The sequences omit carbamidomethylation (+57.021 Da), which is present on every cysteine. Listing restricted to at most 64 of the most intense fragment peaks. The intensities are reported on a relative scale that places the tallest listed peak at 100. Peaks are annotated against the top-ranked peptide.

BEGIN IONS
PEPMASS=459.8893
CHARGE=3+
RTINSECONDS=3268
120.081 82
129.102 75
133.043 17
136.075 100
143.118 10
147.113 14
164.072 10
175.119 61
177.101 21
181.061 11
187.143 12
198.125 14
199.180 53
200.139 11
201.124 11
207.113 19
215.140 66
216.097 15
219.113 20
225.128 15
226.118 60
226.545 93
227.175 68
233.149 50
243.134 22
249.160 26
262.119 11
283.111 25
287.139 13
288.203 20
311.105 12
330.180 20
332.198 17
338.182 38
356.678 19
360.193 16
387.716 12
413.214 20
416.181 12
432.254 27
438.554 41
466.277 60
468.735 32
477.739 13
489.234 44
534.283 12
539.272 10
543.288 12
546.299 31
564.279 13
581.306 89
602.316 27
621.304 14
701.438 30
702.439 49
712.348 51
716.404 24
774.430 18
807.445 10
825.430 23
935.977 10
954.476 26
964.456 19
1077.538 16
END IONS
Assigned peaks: 175.119 = y1 +R | 338.182 = y2 +Y | 466.277 = y3 +K | 581.306 = y4 +D | 712.348 = y5 +M | 356.678 = y5 2+ | 825.430 = y6 +L | 413.214 = y6 2+ | 954.476 = y7 +E | 477.739 = y7 2+ | 534.283 = y8 2+ +I | 311.105 = b2 +M[Oxidation]Y | 225.128 = y3-NH3 2+ | 564.279 = y4-NH3 | 468.735 = y7-H2O 2+ | 360.193 = b3-CH4SO | 489.234 = b4-CH4SO | 602.316 = b5-CH4SO | 283.111 = a2 | 438.554 = prec-CH4SO 3+ | 136.075 = immonium Y
Potential peptides:
* M[Oxidation]YIELMDKYR: 0.99
Chemical formula: C61H96N14O18S2 | Error: -0.6 ppm | Explained intensity: 39% | Cleavages seen: 8 of 9 | From protein: Methionine--tRNA ligase (metG, A0ABX5QQR1) | Protein's organism: Fervidobacterium changbaicum | Neutral mass: 1376.646 Da | Order not shown by the fragments: M1-Y2

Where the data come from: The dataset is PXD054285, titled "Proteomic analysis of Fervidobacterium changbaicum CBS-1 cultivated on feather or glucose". The sample is from Fervidobacterium changbaicum. Experimental condition: strain: CBS-1; genome: CP026721. Proteolysis: trypsin. Mass spectrometer used: Orbitrap Exploris 480.